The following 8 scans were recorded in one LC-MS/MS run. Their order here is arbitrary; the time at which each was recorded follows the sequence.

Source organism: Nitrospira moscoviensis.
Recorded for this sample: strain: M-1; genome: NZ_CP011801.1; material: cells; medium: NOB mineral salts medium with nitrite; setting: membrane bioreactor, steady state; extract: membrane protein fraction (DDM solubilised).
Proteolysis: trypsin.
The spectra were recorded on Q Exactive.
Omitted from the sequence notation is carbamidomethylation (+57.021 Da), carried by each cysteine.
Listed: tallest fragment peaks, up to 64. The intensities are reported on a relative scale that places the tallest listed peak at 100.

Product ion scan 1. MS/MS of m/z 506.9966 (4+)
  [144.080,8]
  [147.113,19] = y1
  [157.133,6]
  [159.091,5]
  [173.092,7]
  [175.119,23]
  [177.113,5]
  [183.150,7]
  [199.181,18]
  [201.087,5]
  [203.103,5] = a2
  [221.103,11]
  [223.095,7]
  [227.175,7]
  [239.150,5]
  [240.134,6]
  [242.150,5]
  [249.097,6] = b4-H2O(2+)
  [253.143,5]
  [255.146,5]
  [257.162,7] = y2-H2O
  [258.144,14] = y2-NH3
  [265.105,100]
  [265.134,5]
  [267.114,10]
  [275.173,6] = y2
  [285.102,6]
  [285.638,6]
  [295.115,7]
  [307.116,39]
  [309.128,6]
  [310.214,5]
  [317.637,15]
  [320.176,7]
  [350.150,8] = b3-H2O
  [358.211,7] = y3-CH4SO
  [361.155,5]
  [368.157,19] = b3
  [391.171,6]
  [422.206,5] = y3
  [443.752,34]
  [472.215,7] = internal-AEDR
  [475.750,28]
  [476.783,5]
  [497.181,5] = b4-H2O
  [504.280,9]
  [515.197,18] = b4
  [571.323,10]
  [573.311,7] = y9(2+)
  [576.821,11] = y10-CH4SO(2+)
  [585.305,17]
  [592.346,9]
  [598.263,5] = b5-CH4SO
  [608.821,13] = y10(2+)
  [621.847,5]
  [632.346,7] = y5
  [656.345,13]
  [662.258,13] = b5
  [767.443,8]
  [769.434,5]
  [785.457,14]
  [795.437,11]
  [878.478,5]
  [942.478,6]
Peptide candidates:
  TEHM[+15.9949]FFAEDRIPIM[+15.9949]QK	confident
Elution time: 21.0 minutes

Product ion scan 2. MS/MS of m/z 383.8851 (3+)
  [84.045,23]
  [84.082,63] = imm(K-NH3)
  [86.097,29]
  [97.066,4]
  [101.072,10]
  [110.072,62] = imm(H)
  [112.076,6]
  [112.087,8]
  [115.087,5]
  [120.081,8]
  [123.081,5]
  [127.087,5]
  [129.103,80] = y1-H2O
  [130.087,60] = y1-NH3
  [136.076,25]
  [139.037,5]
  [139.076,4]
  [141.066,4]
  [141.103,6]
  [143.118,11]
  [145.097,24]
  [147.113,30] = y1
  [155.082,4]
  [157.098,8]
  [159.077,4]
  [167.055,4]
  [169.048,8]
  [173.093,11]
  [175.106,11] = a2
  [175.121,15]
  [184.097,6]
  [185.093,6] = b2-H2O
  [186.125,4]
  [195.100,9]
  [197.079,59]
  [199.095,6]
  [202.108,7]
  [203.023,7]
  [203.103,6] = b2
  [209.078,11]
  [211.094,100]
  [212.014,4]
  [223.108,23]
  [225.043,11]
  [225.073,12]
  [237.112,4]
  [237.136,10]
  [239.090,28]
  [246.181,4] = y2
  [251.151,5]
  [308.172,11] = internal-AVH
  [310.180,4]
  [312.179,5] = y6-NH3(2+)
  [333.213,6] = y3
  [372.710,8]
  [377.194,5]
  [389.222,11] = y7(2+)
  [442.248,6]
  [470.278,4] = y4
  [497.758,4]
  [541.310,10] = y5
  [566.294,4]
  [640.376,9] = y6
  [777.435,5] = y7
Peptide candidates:
  TTAVHVAHSVK	confident
Elution time: 3.6 minutes

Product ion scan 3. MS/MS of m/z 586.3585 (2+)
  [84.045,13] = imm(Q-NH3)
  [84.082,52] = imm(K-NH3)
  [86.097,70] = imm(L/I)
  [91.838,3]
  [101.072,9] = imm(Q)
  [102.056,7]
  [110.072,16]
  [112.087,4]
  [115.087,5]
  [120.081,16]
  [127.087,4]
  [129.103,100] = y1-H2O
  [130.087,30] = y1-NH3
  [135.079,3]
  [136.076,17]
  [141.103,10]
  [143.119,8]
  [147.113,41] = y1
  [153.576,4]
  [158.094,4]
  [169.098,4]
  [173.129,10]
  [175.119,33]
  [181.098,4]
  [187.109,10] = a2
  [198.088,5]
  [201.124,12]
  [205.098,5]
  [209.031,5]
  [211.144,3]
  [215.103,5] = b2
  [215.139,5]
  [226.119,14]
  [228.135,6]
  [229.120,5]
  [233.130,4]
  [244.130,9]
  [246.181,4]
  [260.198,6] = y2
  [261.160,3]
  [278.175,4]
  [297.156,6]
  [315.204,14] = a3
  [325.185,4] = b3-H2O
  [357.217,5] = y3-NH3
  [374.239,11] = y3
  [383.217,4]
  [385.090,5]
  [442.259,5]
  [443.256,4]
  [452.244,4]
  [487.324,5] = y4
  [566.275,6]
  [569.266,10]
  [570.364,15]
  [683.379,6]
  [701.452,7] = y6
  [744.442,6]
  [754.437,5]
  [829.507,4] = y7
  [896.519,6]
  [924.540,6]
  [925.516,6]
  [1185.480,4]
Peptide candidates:
  VDKQTIINIK	confident
Elution time: 14.4 minutes

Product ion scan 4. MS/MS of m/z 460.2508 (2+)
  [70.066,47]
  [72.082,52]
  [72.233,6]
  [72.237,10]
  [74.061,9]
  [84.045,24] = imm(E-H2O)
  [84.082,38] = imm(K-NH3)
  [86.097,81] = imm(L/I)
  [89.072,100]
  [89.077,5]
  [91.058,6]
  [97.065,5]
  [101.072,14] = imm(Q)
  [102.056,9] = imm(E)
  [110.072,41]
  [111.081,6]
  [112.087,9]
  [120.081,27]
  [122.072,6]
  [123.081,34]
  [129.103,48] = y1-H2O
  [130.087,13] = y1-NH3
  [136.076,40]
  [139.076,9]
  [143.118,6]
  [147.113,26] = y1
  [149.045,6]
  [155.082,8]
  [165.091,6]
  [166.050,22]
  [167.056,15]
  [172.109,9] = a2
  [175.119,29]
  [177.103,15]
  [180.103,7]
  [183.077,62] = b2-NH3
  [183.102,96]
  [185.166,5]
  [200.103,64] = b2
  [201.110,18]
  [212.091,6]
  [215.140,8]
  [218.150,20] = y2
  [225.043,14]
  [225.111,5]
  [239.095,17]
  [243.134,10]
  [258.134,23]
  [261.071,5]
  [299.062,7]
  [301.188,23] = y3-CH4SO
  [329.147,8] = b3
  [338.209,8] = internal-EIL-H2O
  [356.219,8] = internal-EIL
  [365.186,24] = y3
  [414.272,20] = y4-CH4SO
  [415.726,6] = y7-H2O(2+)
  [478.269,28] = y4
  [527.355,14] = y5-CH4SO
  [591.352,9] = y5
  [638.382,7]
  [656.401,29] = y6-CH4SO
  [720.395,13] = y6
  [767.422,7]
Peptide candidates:
  AQEILM[+15.9949]AK	confident
Elution time: 9.8 minutes

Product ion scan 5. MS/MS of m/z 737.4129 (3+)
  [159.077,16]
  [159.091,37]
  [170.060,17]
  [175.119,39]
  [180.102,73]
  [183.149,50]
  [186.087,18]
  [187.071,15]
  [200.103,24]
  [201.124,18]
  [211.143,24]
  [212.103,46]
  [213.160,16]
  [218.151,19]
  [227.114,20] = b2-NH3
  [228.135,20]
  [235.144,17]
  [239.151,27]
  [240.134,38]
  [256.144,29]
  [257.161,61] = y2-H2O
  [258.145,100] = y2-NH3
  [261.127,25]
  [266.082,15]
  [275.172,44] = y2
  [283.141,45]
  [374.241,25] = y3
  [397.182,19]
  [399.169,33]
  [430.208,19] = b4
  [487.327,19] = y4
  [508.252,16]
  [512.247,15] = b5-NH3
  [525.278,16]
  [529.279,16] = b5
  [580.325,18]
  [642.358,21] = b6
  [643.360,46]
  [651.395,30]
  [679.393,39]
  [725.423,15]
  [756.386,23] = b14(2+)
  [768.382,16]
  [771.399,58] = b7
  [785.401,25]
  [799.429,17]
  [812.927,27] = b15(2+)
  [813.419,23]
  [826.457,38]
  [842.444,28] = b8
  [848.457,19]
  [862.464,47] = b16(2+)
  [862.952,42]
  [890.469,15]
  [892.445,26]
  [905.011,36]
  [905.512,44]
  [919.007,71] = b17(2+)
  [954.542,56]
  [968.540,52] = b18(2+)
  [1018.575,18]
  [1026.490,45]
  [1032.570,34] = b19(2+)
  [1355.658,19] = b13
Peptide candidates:
  SRGEVLEAQAQADRLVLVQK	confident
Elution time: 23.6 minutes

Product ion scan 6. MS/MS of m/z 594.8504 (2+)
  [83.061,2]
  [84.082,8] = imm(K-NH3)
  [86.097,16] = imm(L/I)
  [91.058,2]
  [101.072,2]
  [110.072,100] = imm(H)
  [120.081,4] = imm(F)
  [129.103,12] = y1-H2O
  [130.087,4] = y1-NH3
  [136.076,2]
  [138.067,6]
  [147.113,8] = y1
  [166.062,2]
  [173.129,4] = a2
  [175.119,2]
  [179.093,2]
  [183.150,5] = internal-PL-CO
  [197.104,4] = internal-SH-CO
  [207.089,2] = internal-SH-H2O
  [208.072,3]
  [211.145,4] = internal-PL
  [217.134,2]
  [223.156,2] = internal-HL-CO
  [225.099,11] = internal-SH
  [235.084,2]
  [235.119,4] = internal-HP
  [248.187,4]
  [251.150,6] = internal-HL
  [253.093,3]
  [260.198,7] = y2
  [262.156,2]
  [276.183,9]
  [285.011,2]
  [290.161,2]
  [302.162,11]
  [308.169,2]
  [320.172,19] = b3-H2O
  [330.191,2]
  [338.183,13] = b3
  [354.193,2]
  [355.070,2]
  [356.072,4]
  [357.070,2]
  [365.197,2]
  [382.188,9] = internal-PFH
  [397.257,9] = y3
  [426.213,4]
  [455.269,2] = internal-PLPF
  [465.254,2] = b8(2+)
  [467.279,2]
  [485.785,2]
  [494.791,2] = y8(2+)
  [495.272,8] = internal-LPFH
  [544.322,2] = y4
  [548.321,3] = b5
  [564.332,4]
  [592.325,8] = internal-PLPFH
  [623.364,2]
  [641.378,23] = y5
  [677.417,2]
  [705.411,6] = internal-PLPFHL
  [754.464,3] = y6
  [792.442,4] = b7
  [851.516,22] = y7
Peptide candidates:
  ISHPLPFHLK	confident
Elution time: 16.5 minutes

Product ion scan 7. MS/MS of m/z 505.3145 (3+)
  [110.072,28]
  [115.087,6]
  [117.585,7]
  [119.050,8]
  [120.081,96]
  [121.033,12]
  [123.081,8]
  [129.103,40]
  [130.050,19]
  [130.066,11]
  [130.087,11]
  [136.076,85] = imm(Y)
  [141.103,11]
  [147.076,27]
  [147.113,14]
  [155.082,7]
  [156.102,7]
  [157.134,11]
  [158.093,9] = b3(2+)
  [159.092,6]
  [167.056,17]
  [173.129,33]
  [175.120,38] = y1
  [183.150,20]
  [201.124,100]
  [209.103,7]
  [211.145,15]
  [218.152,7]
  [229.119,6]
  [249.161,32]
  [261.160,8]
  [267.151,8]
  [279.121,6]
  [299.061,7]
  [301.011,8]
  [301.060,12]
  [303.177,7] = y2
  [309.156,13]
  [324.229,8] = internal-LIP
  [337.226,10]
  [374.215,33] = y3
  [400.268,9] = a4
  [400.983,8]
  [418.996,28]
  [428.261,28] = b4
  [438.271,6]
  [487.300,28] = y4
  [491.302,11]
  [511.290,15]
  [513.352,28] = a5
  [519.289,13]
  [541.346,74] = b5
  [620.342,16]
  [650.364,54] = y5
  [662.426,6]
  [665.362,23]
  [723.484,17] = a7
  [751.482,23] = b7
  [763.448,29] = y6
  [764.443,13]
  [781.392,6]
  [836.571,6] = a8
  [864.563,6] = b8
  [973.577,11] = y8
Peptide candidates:
  RSALIPLLYLAQR	confident
Elution time: 31.6 minutes

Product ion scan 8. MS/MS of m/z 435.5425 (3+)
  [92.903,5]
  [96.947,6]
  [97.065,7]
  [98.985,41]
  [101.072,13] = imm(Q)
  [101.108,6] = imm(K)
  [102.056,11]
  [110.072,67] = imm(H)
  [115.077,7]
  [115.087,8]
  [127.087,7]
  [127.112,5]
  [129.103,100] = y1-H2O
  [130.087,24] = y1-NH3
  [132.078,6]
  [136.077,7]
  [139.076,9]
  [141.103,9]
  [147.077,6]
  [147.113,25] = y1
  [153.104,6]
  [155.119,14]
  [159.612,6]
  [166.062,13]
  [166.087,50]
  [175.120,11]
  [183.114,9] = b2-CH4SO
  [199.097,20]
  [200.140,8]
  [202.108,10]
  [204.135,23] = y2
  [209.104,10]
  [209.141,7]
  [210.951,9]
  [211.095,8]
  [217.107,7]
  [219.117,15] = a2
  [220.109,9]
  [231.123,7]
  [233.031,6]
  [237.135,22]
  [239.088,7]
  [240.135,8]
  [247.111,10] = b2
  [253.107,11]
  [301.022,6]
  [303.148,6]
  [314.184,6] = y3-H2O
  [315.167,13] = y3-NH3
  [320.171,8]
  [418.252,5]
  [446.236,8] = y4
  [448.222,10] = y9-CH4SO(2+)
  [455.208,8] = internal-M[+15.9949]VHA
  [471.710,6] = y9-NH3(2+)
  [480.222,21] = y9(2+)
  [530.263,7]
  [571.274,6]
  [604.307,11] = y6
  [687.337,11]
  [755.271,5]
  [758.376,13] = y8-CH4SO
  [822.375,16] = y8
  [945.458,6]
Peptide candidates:
  VM[+15.9949]VHAM[+15.9949]GTNQGK	confident
Elution time: 3.5 minutes